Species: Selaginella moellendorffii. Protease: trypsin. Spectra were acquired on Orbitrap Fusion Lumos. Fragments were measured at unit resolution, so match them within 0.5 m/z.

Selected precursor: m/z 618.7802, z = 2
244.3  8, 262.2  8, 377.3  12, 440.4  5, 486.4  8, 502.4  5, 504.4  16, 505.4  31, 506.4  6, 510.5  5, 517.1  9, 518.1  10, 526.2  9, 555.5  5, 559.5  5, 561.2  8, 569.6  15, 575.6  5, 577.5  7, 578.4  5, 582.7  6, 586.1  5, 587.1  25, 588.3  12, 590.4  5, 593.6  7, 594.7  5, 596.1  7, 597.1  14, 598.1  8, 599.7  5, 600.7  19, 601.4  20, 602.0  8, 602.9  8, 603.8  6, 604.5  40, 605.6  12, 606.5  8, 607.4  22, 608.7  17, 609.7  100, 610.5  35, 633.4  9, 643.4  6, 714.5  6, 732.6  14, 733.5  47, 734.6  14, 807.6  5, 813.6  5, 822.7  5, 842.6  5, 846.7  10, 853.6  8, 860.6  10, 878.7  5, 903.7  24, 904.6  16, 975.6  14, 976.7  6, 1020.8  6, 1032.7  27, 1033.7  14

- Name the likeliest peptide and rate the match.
  1. GM(+15.99)EGLEVQDSR	high

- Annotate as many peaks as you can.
  262.2	y2 +SR
377.3	y3 +D
505.4	y4 +Q
604.5	y5 +V
733.5	y6 +E
846.7	y7 +L
903.7	y8 +G
1032.7	y9 +E
517.1	y9^2
504.4	b5
633.4	b6 +E
732.6	b7 +V
860.6	b8 +Q
975.6	b9 +D
244.3	y2-H2O
486.4	b5-H2O
714.5	b7-H2O
842.6	b8-H2O
609.7	parent-H2O^2
506.4	y4 iso1
605.6	y5 iso1
734.6	y6 iso1
904.6	y8 iso1
976.7	b9 iso1
1033.7	y9 iso1

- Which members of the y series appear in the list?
  y2, y3, y4, y5, y6, y7, y8 and y9.

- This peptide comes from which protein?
  Chloride conductance regulatory protein ICln (SELMODRAFT_439246, D8R326), residues 182 to 192.

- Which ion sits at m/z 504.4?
  mz=504.4; ion=b5; description=the first 5 residues (GMEGL), charge 1+